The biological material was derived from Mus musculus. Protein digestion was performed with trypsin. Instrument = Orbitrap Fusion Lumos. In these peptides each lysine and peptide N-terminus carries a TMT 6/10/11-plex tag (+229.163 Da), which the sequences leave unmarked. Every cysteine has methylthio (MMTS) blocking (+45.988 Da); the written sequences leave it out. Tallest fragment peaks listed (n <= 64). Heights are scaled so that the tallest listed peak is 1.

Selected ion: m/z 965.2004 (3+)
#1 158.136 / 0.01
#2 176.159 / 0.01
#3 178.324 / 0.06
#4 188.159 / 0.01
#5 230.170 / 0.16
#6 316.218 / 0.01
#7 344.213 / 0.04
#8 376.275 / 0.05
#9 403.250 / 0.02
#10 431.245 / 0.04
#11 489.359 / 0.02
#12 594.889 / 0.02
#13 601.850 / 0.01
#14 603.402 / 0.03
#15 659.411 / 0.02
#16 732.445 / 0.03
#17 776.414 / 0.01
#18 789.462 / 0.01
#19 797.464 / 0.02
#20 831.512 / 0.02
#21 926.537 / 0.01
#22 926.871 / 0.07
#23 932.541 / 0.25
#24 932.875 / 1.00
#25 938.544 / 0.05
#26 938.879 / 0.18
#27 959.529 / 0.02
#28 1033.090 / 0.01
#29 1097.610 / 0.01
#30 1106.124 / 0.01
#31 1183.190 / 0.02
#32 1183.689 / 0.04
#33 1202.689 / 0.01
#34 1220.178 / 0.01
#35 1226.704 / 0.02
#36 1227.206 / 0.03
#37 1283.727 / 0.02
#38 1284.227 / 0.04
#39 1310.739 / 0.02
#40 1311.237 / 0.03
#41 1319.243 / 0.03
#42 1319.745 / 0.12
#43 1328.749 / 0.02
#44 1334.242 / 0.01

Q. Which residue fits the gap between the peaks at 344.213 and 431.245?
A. Measured gap 87.032 versus residue mass 87.032: a match to serine (S).

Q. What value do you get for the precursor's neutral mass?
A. It comes to 2892.579 Da, via (m/z − 1.00728) × 3.

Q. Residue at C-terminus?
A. Lysine (K).

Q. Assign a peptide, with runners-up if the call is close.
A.
1. NSPTFKS(+79.97)FEEKVENLK (highly likely)

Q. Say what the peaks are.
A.
mz,ion
376.275,y1
489.359,y2
603.402,y3
732.445,y4
831.512,y5
594.889,y6(2+)
659.411,y7(2+)
797.464,y9(2+)
344.213,b1
431.245,b2
776.414,b5
1183.190,y14-H3PO4(2+)
1226.704,y15-H3PO4(2+)
1202.689,b7-H3PO4
601.850,b7-H3PO4(2+)
316.218,a1
403.250,a2
932.541,precursor-H3PO4(3+)
959.529,precursor-NH3(3+)
230.170,cleaved tag
1183.689,y14-H3PO4(2+) M+1
1227.206,y15-H3PO4(2+) M+1

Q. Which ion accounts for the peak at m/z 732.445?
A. Ion y4 is the peak at m/z 732.445: the last 4 residues (ENLK), charge 1+.

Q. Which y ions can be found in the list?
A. y1, y2, y3, y4, y5, y6, y7 and y9.

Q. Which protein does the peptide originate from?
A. Tumor protein D52 (Tpd52, Q62393), residues 169 to 184.